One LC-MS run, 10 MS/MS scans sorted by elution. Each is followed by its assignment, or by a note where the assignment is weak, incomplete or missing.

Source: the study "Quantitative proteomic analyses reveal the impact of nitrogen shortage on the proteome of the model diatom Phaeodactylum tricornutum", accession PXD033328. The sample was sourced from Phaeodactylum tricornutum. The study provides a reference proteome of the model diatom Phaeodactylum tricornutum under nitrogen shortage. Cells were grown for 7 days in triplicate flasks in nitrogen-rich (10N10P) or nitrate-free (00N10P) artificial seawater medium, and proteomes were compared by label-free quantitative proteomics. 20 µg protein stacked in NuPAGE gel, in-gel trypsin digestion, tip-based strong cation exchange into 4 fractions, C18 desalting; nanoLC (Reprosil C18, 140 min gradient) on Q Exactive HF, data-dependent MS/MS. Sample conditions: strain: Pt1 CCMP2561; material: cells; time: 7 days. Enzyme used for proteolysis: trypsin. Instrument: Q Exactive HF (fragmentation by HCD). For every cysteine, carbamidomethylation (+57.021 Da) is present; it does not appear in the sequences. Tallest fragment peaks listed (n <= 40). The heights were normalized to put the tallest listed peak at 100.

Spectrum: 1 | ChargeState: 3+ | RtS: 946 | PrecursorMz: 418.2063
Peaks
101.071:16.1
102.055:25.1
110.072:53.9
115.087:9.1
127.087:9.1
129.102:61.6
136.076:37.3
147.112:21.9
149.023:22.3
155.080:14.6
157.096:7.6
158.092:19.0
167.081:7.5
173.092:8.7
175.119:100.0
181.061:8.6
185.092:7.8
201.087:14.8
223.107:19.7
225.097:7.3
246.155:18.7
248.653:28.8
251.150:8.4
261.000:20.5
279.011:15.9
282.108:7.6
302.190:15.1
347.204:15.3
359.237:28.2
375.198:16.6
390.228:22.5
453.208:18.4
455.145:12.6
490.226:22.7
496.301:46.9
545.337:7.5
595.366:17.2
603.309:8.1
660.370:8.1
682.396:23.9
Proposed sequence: QNDDPSVHLAR isolated at M+1 (confidence 98%)
Precursor neutral mass: 1251.597 Da (M+1 peak)
What each peak is:
- a1, 101.071
- immonium H, 110.072
- internal-PS-CO, 157.096
- y1-NH3, 158.092
- internal-PS-H2O, 167.081
- y1, 175.119
- internal-PS, 185.092
- b2-H2O, 225.097
- y2, 246.155
- y4++, 248.653
- internal-HL, 251.150
- y3, 359.237
- y7++, 390.228
- b4-H2O, 455.145
- y4, 496.301
- y5, 595.366
- y6, 682.396

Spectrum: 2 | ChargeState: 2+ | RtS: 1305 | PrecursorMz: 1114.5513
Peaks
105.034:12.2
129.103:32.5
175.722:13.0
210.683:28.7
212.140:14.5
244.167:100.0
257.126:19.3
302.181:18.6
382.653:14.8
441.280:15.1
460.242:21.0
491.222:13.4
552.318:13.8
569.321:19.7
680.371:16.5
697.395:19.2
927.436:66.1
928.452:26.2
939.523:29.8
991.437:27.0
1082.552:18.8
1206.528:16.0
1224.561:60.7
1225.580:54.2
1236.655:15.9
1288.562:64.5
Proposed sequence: KLAQQQIEPAEPTM(+15.99)ADDTPK isolated at M+1 (confidence 90%)
Precursor neutral mass: 2227.088 Da (M+1 peak)
What each peak is:
- y1-H2O, 129.103
- y2, 244.167
- internal-QQ, 257.126
- b4, 441.280
- y4, 460.242
- b5-NH3, 552.318
- b6-NH3, 680.371
- b6, 697.395
- y9-CH4SO, 927.436
- b8, 939.523
- y9, 991.437
- b11, 1236.655
- y12, 1288.562

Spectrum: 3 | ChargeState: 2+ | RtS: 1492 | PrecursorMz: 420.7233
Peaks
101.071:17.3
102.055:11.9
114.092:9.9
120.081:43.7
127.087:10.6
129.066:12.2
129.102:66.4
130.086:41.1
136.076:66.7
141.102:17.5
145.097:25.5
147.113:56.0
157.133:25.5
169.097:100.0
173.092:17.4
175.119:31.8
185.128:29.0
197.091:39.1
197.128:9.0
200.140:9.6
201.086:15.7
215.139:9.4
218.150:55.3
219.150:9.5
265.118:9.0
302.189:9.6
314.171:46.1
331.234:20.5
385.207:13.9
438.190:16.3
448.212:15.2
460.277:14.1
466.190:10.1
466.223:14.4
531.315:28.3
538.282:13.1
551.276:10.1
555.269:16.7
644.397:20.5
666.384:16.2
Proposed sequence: TALAEIAK + an aluminium ion in place of three protons (+23.958 Da) (site open) (confidence 90%)
Precursor neutral mass: 839.432 Da
What each peak is:
- y1-H2O, 129.102
- y1-NH3, 130.086
- a2, 145.097
- y1, 147.113
- b2, 173.092
- y2-H2O, 200.140
- y2, 218.150
- y3, 331.234
- y4-H2O, 466.223
- y5, 555.269

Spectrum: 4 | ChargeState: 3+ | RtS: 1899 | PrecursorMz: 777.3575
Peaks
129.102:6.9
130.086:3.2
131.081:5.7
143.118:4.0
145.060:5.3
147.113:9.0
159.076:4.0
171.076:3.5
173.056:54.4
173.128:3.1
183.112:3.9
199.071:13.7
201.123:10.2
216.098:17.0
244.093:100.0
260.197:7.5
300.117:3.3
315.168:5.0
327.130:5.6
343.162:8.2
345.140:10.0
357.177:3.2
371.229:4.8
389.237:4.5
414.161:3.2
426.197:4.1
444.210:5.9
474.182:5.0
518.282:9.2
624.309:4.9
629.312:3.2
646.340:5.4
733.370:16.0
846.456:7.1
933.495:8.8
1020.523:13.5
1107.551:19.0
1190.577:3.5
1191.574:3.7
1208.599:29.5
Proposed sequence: SAGEELQM(+15.99)ISEDKDGVPHENK isolated at M+1 (confidence 90%)
Precursor neutral mass: 2329.051 Da (M+1 peak)
What each peak is:
- y1-H2O, 129.102
- y1-NH3, 130.086
- y2++, 131.081
- y1, 147.113
- b2, 159.076
- b3, 216.098
- b4-H2O, 327.130
- b4, 345.140
- b5, 474.182
- y5, 624.309

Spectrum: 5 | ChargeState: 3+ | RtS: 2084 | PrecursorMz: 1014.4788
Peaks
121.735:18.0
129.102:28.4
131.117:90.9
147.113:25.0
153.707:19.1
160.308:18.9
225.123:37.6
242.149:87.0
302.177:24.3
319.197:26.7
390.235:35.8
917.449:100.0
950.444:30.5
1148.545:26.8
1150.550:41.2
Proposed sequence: IQPTNALATHTENPEDGTSGSPSDEVAATK isolated at M+3 (confidence 50%) / IQPTN(+0.98)ALATHTENPEDGTSGSPSDEVAATK isolated at M+2 (confidence 5%) / IQPTNALATHTEN(+0.98)PEDGTSGSPSDEVAATK isolated at M+2 (confidence 5%)
Precursor neutral mass: 3040.415 Da (M+3 peak)
What each peak is, taking the likeliest candidate:
- y1-H2O, 129.102
- y1, 147.113
- b2-NH3, 225.123
- b2, 242.149
- y3, 319.197
- y4, 390.235
- y9, 917.449
- y12, 1148.545

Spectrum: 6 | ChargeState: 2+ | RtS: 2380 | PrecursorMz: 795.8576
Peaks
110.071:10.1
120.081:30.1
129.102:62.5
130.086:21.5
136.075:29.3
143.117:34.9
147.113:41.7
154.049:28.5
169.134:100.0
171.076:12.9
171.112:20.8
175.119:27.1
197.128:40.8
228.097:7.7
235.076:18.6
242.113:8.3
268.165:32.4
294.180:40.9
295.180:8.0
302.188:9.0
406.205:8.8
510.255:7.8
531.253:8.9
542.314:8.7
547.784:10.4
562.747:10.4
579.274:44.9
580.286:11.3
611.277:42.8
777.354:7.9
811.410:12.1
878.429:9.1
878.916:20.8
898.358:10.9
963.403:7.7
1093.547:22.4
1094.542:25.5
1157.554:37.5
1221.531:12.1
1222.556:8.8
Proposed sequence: SM(+15.99)GSTCSAVLATN(+0.98)FK (confidence 40%)
Precursor neutral mass: 1589.701 Da
What each peak is:
- immonium F, 120.081
- y1-H2O, 129.102
- y1-NH3, 130.086
- y1, 147.113
- b2-CH4SO, 171.076
- b3-CH4SO, 228.097
- b2, 235.076
- y2, 294.180
- y4, 510.255
- y10-H2O, 1093.547
- y10-H2O isotope, 1094.542

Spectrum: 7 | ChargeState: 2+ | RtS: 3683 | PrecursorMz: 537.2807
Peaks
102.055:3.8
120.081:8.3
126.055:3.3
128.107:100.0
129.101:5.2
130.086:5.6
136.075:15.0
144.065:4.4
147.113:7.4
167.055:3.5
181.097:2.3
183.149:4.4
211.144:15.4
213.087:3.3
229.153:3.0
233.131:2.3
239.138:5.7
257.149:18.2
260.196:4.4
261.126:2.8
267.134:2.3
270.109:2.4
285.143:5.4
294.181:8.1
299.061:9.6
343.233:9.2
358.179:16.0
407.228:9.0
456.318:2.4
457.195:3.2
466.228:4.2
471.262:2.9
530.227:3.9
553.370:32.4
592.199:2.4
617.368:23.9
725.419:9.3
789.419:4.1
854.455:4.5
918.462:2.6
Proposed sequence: (+42.01)-LEGDPLM(+15.99)IK (confidence 90%)
Error: -0.6 ppm
Precursor neutral mass: 1072.547 Da
What each peak is:
- immonium E, 102.055
- a1, 128.107
- y1-H2O, 129.101
- y1-NH3, 130.086
- y1, 147.113
- internal-PL-CO, 183.149
- internal-PL, 211.144
- internal-DP, 213.087
- internal-LM(+15.99)-CO, 233.131
- a2, 257.149
- y2, 260.196
- internal-LM(+15.99), 261.126
- b2-H2O, 267.134
- internal-GDP, 270.109
- b2, 285.143
- y3-CH4SO, 343.233
- internal-PLM(+15.99), 358.179
- y3, 407.228
- y4-CH4SO, 456.318
- b4, 457.195
- internal-PLM(+15.99)I, 471.262
- y5-CH4SO, 553.370
- y5, 617.368
- y7-CH4SO, 725.419
- y7, 789.419
- y8-CH4SO, 854.455
- y8, 918.462

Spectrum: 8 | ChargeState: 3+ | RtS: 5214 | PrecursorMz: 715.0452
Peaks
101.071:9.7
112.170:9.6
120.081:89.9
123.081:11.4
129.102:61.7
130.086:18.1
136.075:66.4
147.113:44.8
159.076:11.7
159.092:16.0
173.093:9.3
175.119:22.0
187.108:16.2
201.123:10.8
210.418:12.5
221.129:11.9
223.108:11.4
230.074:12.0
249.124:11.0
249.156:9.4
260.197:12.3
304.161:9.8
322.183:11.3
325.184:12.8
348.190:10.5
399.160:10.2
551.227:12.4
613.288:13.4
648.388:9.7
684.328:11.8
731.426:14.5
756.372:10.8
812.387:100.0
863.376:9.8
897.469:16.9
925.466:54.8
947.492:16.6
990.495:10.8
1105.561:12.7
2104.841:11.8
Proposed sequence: (+42.01)-RGEVEAQIISASELSAAELK (confidence 30%)
Precursor neutral mass: 2142.114 Da
What each peak is:
- immonium Q, 101.071
- y1-H2O, 129.102
- y1-NH3, 130.086
- y1, 147.113
- y2, 260.197
- b5, 613.288
- b6, 684.328
- y7, 731.426
- b7, 812.387
- a8, 897.469
- b8, 925.466
- y9, 947.492
- b19-NH3++, 990.495
- y11, 1105.561

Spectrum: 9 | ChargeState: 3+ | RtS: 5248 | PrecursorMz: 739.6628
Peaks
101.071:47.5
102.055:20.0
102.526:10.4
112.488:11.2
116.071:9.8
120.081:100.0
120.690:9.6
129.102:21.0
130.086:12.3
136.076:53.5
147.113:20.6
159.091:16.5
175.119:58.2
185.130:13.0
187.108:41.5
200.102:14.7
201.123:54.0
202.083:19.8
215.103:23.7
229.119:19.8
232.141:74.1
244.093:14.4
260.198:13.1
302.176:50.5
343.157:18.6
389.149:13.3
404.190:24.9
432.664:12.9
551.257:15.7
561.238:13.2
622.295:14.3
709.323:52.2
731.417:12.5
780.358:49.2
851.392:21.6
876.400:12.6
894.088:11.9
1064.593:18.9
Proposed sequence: DLNAM(+15.99)FQQASNEAASAFGDGR isolated at M+1 (confidence 98%)
Precursor neutral mass: 2215.967 Da (M+1 peak)
What each peak is:
- immonium Q, 101.071
- immonium E, 102.055
- immonium F, 120.081
- y1, 175.119
- internal-QA, 200.102
- a2, 201.123
- internal-SN, 202.083
- b2, 229.119
- y2, 232.141
- internal-NE, 244.093
- b3, 343.157
- y4, 404.190
- y5, 551.257
- b5, 561.238
- y6, 622.295
- y7, 709.323
- y8, 780.358
- y9, 851.392

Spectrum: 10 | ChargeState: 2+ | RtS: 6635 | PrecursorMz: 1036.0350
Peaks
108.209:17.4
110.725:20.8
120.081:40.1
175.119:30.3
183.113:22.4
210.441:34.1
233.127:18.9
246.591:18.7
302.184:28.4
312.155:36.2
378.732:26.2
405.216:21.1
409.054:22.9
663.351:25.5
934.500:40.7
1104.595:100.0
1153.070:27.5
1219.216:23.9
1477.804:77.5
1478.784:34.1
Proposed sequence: LSEFDPYLGIVATPLYDR isolated at M+2 (confidence 90%)
Precursor neutral mass: 2070.055 Da (M+2 peak)
What each peak is:
- immonium F, 120.081
- y1, 175.119
- b2-H2O, 183.113
- b3-H2O, 312.155
- y5, 663.351
- y8, 934.500
- y10, 1104.595
- y13, 1477.804